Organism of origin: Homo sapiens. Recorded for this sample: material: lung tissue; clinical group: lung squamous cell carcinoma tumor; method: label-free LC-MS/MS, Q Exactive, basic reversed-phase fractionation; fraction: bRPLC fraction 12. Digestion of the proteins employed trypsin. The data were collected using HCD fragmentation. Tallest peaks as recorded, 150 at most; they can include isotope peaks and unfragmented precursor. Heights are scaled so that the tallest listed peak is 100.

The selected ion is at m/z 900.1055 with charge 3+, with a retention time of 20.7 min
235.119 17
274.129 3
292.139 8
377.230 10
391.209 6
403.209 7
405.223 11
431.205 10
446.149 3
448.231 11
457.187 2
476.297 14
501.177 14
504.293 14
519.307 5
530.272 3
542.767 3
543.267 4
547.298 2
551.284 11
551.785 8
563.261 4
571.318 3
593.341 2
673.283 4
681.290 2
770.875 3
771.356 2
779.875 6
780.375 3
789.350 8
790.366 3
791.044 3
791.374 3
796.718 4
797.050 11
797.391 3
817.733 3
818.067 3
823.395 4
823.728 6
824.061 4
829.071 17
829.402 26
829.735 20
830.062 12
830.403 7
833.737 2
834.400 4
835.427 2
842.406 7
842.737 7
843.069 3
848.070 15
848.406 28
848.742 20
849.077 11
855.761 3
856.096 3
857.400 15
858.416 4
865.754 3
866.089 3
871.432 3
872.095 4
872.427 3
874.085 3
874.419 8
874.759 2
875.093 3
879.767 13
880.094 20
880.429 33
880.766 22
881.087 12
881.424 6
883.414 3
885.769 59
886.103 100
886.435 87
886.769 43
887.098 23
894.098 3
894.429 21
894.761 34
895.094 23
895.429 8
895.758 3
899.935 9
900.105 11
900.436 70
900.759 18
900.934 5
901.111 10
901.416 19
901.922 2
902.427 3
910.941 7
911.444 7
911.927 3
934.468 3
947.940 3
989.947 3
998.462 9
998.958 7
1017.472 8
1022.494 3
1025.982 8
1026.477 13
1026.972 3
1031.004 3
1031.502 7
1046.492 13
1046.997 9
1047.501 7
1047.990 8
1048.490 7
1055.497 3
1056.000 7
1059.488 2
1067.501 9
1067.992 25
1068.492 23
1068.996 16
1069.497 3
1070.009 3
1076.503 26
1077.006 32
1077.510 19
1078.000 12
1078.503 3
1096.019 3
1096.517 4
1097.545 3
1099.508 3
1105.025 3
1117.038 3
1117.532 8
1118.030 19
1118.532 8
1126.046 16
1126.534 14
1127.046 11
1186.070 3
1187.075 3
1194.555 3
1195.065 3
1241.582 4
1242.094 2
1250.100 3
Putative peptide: [Carbamyl]-LGPHVTTEYVGPSSERRPEVC[Carbamidomethyl]ER [90%]
Modified residues: carbamylation on the N-terminus and carbamidomethylation on C21
Theoretical neutral mass: 2697.2929 Da
Error: +0.7 ppm
Share of listed intensity explained: 37%
Bonds covered: 11 of 22
Protein: Thrombospondin-2 (THBS2, P35442)
Taxon: Homo sapiens
Peaks accounted for: 563.261 [y4], 789.350 [y6], 551.284 [y8^2], 779.875 [y13^2], 910.941 [y15^2], 1025.982 [y17^2], 1076.503 [y18^2], 1126.046 [y19^2], 1194.555 [y20^2], 796.718 [y20^3], 829.071 [y21^3], 848.070 [y22^3], 448.231 [b4], 547.298 [b5], 771.356 [y6-18], 542.767 [y8-17^2], 770.875 [y13-18^2], 1017.472 [y17-17^2], 1067.501 [y18-18^2], 1067.992 [y18-17^2], 1117.038 [y19-18^2], 1117.532 [y19-17^2], 1186.070 [y20-17^2], 790.366 [b15-18^2], 519.307 [a5], 894.098 [p-18^3], 894.429 [p-17^3], 900.105 [p^3], 292.139 [int GPH], 391.209 [int GPHV], 543.267 [y8-17^2 13C], 551.785 [y8^2 13C], 780.375 [y13^2 13C], 829.402 [y21^3 13C], 829.735 [y21^3 13C2], 848.406 [y22^3 13C], 848.742 [y22^3 13C2], 849.077 [y22^3 13C3], 894.761 [p-17^3 13C], 895.094 [p-17^3 13C2], 895.429 [p-17^3 13C3], 911.444 [y15^2 13C], 1026.477 [y17^2 13C], 1026.972 [y17^2 13C2], 1068.492 [y18-17^2 13C], 1068.996 [y18-17^2 13C2], 1069.497 [y18-17^2 13C3], 1077.006 [y18^2 13C], 1077.510 [y18^2 13C2], 1118.030 [y19-17^2 13C], 1118.532 [y19-17^2 13C2], 1195.065 [y20^2 13C]